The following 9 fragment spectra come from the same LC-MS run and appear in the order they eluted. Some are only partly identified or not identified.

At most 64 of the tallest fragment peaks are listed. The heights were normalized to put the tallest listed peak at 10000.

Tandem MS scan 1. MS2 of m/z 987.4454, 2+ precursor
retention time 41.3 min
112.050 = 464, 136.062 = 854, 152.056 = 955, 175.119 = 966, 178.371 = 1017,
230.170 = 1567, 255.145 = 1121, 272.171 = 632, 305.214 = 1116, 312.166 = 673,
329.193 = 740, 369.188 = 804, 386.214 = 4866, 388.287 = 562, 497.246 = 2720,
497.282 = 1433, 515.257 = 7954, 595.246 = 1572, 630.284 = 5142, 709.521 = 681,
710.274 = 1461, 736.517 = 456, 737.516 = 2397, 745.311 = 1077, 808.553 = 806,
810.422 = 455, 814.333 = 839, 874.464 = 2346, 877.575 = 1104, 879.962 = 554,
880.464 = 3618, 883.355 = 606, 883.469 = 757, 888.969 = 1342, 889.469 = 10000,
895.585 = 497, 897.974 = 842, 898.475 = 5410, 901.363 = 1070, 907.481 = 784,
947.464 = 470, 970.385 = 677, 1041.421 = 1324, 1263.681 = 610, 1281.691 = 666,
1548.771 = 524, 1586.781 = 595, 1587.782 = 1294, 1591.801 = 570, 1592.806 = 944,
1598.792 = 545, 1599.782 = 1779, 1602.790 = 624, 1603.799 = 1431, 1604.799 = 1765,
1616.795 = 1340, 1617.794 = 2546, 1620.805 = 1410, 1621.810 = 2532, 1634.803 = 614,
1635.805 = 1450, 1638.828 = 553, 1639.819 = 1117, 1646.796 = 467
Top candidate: (+304.21)-K(+304.21)AS(+79.97)SS(+79.97)DDEGGPR
Est. probability: 70%
Also possible: (+304.21)-K(+304.21)ASS(+79.97)S(+79.97)DDEGGPR (confidence 20%); (+304.21)-K(+304.21)AS(+79.97)S(+79.97)SDDEGGPR (confidence 5%)
From protein: A-kinase anchor protein 12 (Akap12, Q9WTQ5)
Fragment assignments, assuming the first: 175.119 -> y1 | 255.145 -> y2-NH3 | 272.171 -> y2 | 305.214 -> whole tag | 312.166 -> y3-NH3 | 329.193 -> y3 | 369.188 -> y4-NH3 | 386.214 -> y4 | 497.246 -> y5-H2O | 515.257 -> y5 | 630.284 -> y6 | 709.521 -> a1 | 737.516 -> b1 | 745.311 -> y7 | 808.553 -> b2 | 814.333 -> y8-H3PO4 | 877.575 -> b3-H3PO4 | 901.363 -> y9-H3PO4

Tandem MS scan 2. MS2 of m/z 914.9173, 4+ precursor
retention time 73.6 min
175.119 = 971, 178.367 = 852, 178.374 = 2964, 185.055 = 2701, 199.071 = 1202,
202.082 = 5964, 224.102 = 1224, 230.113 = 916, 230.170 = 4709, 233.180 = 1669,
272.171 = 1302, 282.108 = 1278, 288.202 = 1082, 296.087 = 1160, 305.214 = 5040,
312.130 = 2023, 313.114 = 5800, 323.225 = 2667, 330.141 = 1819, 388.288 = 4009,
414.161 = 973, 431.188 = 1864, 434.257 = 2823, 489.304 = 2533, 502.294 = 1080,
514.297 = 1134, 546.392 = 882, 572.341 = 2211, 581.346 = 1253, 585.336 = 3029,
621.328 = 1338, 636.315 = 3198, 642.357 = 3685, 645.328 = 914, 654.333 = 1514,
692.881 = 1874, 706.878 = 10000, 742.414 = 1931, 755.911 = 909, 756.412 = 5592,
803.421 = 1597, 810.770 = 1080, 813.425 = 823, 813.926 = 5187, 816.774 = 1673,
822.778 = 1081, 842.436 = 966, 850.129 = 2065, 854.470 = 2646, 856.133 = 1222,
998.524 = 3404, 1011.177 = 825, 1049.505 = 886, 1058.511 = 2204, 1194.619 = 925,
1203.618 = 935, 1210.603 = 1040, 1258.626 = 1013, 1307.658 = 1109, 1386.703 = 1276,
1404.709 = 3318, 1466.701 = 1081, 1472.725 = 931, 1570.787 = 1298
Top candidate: (+304.21)-ESDTK(+304.21)NEVNGTS(+79.97)EDIK(+304.21)SEGDTQS(+79.97)N
Est. probability: 35%
Also possible: (+304.21)-ESDTK(+304.21)NEVNGTSEDIK(+304.21)S(+79.97)EGDTQS(+79.97)N (confidence 35%); (+304.21)-ESDTK(+304.21)NEVNGT(+79.97)SEDIK(+304.21)SEGDTQS(+79.97)N (confidence 15%)
From protein: Luc7-like protein 3 (Luc7l3, Q5SUF2)
Fragment assignments, assuming the first: 202.082 -> y2-H3PO4 | 305.214 -> whole tag | 330.141 -> y3-H3PO4 | 431.188 -> y4-H3PO4 | 434.257 -> b1 | 585.336 -> b5 2+ | 636.315 -> b3 | 642.357 -> b6 2+ | 706.878 -> b7 2+ | 756.412 -> b8 2+

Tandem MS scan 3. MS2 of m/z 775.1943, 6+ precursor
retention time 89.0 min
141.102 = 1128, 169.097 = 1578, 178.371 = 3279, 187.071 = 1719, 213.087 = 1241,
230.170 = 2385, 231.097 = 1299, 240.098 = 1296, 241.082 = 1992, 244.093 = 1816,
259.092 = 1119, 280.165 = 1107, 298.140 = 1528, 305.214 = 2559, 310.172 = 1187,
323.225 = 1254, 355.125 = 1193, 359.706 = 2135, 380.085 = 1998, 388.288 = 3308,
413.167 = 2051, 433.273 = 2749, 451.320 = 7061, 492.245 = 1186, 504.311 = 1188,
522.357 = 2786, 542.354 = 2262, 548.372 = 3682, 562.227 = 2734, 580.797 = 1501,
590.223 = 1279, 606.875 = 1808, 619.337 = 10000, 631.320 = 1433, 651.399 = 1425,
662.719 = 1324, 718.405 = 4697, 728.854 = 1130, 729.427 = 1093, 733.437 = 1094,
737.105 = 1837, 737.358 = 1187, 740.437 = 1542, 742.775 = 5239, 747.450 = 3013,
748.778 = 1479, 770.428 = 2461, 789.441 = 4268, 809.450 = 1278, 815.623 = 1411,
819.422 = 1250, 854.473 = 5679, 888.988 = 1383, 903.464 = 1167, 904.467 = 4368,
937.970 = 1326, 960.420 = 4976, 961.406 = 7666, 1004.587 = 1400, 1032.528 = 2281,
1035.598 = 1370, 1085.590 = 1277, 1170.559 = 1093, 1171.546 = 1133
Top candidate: (+304.21)-QADVADQQTTELPAENGETENQS(+79.97)PAS(+79.97)EEEK(+304.21)EAK(+304.21)
Est. probability: 60%
Also possible: (+304.21)-QADVADQQTT(+79.97)ELPAENGETENQSPAS(+79.97)EEEK(+304.21)EAK(+304.21) (confidence 25%); (+304.21)-QADVADQQT(+79.97)TELPAENGETENQSPAS(+79.97)EEEK(+304.21)EAK(+304.21) (confidence 5%)
From protein: Non-histone chromosomal protein HMG-14 (Hmgn1, P18608)
Fragment assignments, assuming the first: 298.140 -> internal-PAE | 305.214 -> whole tag | 433.273 -> b1 | 451.320 -> y1 | 504.311 -> b2 | 522.357 -> y2 | 542.354 -> y4 2+ | 606.875 -> y5 2+ | 619.337 -> b3 | 651.399 -> y3 | 718.405 -> b4 | 770.428 -> y8-H3PO4 2+ | 789.441 -> b5 | 819.422 -> y8 2+ | 854.473 -> y10-H3PO4 2+ | 903.464 -> y10 2+ | 904.467 -> b6 | 937.970 -> y11-H3PO4 2+ | 1032.528 -> b7

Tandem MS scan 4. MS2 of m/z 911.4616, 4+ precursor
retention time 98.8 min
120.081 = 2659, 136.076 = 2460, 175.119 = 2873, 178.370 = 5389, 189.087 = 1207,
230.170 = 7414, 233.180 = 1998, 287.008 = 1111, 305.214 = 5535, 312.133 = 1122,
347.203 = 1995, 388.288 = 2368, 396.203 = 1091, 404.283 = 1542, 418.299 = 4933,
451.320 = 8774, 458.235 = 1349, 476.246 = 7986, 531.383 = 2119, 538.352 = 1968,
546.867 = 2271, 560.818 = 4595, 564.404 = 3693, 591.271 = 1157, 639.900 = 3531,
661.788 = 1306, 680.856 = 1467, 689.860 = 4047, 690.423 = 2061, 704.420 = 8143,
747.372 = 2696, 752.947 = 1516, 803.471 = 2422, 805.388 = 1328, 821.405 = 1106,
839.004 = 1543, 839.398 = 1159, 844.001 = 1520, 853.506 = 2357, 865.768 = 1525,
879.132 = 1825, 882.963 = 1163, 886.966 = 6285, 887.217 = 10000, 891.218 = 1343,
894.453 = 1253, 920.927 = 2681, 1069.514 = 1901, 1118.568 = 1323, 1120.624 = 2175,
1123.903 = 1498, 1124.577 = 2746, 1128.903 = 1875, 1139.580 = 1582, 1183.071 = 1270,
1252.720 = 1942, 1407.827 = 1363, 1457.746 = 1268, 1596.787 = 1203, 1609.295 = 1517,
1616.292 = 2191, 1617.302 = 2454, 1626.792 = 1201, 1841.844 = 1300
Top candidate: (+304.21)-LLK(+304.21)EGEEPTVYS(+79.97)DDEEPK(+304.21)DETAR
Est. probability: 99%
From protein: Membrane-associated progesterone receptor component 1 (Pgrmc1, O55022)
Fragment assignments: 136.076 -> imm. Y | 175.119 -> y1 | 305.214 -> whole tag | 347.203 -> y3 | 418.299 -> b1 | 458.235 -> y4-H2O | 476.246 -> y4 | 531.383 -> b2 | 538.352 -> b4-NH3 2+ | 546.867 -> b4 2+ | 560.818 -> y7 2+ | 591.271 -> y5 | 639.900 -> b6 2+ | 680.856 -> y9-H2O 2+ | 689.860 -> y9 2+ | 704.420 -> b7 2+ | 747.372 -> y10 2+ | 752.947 -> b8 2+ | 803.471 -> b9 2+ | 839.398 -> y12-H3PO4 2+ | 844.001 -> b10-H2O 2+ | 886.966 -> p-H3PO4 4+ | 887.217 -> p-H3PO4 4+ isotope | 920.927 -> y13-H3PO4 2+ | 1069.514 -> y16-H3PO4 2+ | 1120.624 -> y7 | 1407.827 -> b7

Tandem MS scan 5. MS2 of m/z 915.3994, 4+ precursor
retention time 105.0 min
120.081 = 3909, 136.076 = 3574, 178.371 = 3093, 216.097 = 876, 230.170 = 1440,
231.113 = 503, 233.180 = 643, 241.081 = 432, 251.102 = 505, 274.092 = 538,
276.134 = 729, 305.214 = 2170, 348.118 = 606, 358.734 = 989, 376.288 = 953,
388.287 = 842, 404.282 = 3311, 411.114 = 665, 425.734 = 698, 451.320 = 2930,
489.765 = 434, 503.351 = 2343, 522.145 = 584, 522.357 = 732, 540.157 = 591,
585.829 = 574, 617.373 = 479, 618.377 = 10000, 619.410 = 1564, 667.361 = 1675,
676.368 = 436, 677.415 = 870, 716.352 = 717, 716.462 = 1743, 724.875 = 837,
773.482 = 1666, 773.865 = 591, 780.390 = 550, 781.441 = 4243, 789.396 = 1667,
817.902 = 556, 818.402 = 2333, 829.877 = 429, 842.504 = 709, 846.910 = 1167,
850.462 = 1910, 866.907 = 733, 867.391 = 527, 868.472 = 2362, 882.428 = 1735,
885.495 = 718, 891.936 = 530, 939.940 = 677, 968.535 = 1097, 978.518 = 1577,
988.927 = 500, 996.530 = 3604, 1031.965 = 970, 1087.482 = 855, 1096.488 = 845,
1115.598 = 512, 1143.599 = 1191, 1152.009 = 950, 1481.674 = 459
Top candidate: (+304.21)-VVDYSQFQES(+79.97)DDADEDYGRDS(+79.97)GPPAK(+304.21)
Est. probability: 99%
From protein: Nuclear ubiquitous casein and cyclin-dependent kinase substrate 1 (Nucks1, Q80XU3)
Fragment assignments: 120.081 -> imm. F | 136.076 -> imm. Y | 216.097 -> internal-SQ | 251.102 -> internal-YS | 276.134 -> internal-QF | 305.214 -> whole tag | 358.734 -> y4 2+ | 376.288 -> a1 | 404.282 -> b1 | 451.320 -> y1 | 503.351 -> b2 | 522.357 -> y2 | 585.829 -> y9-H3PO4 2+ | 618.377 -> b3 | 619.410 -> y3 | 667.361 -> y10-H3PO4 2+ | 716.352 -> y10 2+ | 716.462 -> y4 | 724.875 -> y11-H3PO4 2+ | 773.482 -> y5 | 773.865 -> y11 2+ | 781.441 -> b4 | 789.396 -> y12-H3PO4 2+ | 829.877 -> y12-NH3 2+ | 842.504 -> y6-H3PO4 | 846.910 -> y13-H3PO4 2+ | 850.462 -> b5-H2O | 868.472 -> b5 | 882.428 -> y14-H3PO4 2+ | 939.940 -> y15-H3PO4 2+ | 968.535 -> a6 | 978.518 -> b6-H2O | 988.927 -> y15 2+ | 996.530 -> b6 | 1115.598 -> a7 | 1143.599 -> b7

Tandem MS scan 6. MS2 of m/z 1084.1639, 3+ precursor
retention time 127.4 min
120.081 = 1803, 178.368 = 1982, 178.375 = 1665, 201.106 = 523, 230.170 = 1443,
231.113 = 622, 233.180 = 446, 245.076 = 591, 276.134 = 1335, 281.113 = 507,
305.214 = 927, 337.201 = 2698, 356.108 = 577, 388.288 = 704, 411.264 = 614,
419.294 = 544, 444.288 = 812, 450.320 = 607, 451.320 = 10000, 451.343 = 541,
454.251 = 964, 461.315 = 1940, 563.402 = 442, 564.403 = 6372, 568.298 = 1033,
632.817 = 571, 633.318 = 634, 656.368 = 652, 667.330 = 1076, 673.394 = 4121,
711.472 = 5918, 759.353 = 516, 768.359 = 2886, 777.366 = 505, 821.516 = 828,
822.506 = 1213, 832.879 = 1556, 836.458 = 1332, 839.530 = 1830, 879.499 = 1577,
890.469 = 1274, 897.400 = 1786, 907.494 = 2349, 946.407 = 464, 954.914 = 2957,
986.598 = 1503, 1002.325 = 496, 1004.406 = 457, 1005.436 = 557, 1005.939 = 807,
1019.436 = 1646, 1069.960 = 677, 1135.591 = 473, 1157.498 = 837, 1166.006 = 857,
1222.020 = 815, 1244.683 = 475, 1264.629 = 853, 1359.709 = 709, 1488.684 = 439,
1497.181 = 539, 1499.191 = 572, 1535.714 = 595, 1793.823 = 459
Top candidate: (+304.21)-RPDYAPMES(+79.97)SDEEDEEFQFIK(+304.21)
Est. probability: 90%
Also possible: (+304.21)-RPDYAPMESS(+79.97)DEEDEEFQFIK(+304.21) (confidence 5%)
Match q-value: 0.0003
From protein: Microfibrillar-associated protein 1A (Mfap1a, C0HKD8)
Fragment assignments, assuming the first: 120.081 -> imm. F | 245.076 -> internal-DE | 276.134 -> internal-FQ | 305.214 -> whole tag | 337.201 -> b3 2+ | 451.320 -> y1 | 454.251 -> b5 2+ | 461.315 -> b1 | 564.403 -> y2 | 568.298 -> b7 2+ | 632.817 -> b8 2+ | 633.318 -> b8 2+ isotope | 656.368 -> b3-NH3 | 667.330 -> b9-H3PO4 2+ | 673.394 -> b3 | 711.472 -> y3 | 768.359 -> b11-H3PO4 2+ | 821.516 -> y4-H2O | 822.506 -> y4-NH3 | 832.879 -> b12-H3PO4 2+ | 836.458 -> b4 | 839.530 -> y4 | 879.499 -> a5 | 890.469 -> b5-NH3 | 897.400 -> b13-H3PO4 2+ | 907.494 -> b5 | 954.914 -> b14-H3PO4 2+ | 986.598 -> y5 | 1019.436 -> b15-H3PO4 2+ | 1135.591 -> b7 | 1157.498 -> b17-H3PO4 2+ | 1244.683 -> y7 | 1264.629 -> b8 | 1359.709 -> y8 | 1535.714 -> b11-H3PO4

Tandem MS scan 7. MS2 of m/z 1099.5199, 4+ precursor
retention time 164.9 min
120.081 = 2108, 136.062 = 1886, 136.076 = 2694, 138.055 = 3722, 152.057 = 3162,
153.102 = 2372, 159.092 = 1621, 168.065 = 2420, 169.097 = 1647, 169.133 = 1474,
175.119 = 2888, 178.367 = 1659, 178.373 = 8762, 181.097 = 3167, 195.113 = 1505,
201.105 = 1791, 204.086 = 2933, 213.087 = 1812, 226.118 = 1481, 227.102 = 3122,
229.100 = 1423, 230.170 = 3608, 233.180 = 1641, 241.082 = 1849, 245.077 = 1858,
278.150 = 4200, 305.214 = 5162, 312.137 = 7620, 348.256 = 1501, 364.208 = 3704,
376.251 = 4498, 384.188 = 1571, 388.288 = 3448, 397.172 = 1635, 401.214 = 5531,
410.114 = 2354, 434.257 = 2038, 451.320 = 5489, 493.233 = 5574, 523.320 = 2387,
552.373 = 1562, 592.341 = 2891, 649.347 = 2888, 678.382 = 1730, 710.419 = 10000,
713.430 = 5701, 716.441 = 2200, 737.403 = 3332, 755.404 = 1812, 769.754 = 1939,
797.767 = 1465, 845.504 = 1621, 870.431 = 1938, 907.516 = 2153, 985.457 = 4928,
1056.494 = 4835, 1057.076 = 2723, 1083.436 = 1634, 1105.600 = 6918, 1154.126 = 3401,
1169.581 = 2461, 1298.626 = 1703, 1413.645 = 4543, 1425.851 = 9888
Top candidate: (+304.21)-AFS(+79.97)YDDALEDPAPMT(+79.97)PPPSDMGSIPWK(+304.21)PVIPER
Est. probability: 99%
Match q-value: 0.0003
Fragment assignments: 120.081 -> imm. F | 136.076 -> imm. Y | 159.092 -> imm. W | 169.097 -> internal-PA | 175.119 -> y1 | 195.113 -> internal-PP | 201.105 -> internal-PM-CO | 213.087 -> internal-DP | 227.102 -> internal-PE | 229.100 -> internal-PM | 245.077 -> internal-ED | 305.214 -> whole tag | 348.256 -> a1 | 376.251 -> b1 | 384.188 -> y3-NH3 | 397.172 -> internal-PPSD | 401.214 -> y3 | 410.114 -> internal-PMT(+79.97) | 523.320 -> b2 | 592.341 -> b3-H3PO4 | 710.419 -> y6 | 713.430 -> y9 2+ | 716.441 -> internal-PWK(+304.21) | 737.403 -> y17 3+ | 755.404 -> b4-H3PO4 | 769.754 -> y18 3+ | 870.431 -> b5-H3PO4 | 907.516 -> y13 2+ | 985.457 -> b6-H3PO4 | 1056.494 -> b7-H3PO4 | 1057.076 -> y16 2+ | 1083.436 -> b6 | 1105.600 -> y17 2+ | 1154.126 -> y18 2+ | 1169.581 -> b8-H3PO4 | 1298.626 -> b9-H3PO4 | 1413.645 -> b10-H3PO4 | 1425.851 -> y9

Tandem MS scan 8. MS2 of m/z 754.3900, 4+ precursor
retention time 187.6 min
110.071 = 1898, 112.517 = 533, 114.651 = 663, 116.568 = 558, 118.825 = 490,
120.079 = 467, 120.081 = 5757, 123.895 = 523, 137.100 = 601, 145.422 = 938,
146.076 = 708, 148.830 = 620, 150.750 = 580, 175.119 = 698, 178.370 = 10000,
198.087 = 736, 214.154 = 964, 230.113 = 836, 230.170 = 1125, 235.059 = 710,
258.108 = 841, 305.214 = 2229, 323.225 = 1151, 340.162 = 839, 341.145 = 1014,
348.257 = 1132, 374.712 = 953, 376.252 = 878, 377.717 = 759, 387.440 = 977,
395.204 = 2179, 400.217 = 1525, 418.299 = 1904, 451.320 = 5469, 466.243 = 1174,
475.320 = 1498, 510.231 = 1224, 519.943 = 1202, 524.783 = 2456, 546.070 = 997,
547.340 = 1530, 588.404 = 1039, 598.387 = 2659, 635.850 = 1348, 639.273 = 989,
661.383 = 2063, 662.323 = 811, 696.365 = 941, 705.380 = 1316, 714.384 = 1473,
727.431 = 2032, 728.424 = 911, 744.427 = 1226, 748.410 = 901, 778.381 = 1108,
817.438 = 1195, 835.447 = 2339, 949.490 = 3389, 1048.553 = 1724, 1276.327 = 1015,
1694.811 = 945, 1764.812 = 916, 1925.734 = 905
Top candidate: (+304.21)-IEGGSSNVFSMFEQTQIQEFK(+304.21)
Est. probability: 99%
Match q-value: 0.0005
Fragment assignments: 120.081 -> imm. F | 305.214 -> whole tag | 418.299 -> b1 | 451.320 -> y1 | 547.340 -> b2 | 598.387 -> y2 | 661.383 -> b4 | 727.431 -> y3 | 748.410 -> b5 | 817.438 -> b6-H2O | 835.447 -> b6 | 949.490 -> b7 | 1048.553 -> b8

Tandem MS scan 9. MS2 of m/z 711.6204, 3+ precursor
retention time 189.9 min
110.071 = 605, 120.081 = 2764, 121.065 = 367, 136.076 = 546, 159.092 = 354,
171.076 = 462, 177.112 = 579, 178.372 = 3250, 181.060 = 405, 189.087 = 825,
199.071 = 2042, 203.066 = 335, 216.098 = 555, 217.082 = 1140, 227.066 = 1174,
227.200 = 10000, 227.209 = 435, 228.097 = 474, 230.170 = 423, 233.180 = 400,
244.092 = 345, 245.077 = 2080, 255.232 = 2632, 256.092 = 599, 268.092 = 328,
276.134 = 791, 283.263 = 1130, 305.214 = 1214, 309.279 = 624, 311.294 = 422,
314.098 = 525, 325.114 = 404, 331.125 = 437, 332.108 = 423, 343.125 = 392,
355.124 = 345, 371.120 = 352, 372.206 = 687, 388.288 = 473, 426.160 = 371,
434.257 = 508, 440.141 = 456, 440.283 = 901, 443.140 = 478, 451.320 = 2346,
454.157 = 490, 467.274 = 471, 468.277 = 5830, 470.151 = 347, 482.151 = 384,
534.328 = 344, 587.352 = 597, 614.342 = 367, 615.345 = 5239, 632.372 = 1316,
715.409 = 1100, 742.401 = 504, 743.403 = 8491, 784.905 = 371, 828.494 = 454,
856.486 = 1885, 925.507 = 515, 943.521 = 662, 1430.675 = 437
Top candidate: (+304.21)-YFQISQDEDGSES(+79.97)ED
Est. probability: 70%
Also possible: (+304.21)-YFQISQDEDGS(+79.97)ESED (confidence 30%)
From protein: Ribosomal protein eL22-like 1 (Rpl22l1, Q9D7S7)
Fragment assignments, assuming the first: 120.081 -> imm. F | 136.076 -> imm. Y | 189.087 -> internal-SE-CO | 199.071 -> internal-SE-H2O | 216.098 -> internal-SQ | 217.082 -> internal-SE | 244.092 -> internal-QD | 245.077 -> y2-H2O | 276.134 -> internal-FQ | 305.214 -> whole tag | 331.125 -> internal-SQD | 332.108 -> y3-H3PO4 | 440.283 -> a1 | 468.277 -> b1 | 587.352 -> a2 | 615.345 -> b2 | 715.409 -> a3 | 743.403 -> b3 | 828.494 -> a4 | 856.486 -> b4 | 925.507 -> b5-H2O | 943.521 -> b5 | 1430.675 -> b9

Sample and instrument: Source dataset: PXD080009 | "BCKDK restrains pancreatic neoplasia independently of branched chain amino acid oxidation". The analysed material came from Mus musculus. Experimental condition: material: pancreas tissue; extract: phosphopeptide enrichment (Fe-NTA). The proteins had been digested by trypsin. Recorded with HCD fragmentation (instrument: Orbitrap Fusion Lumos).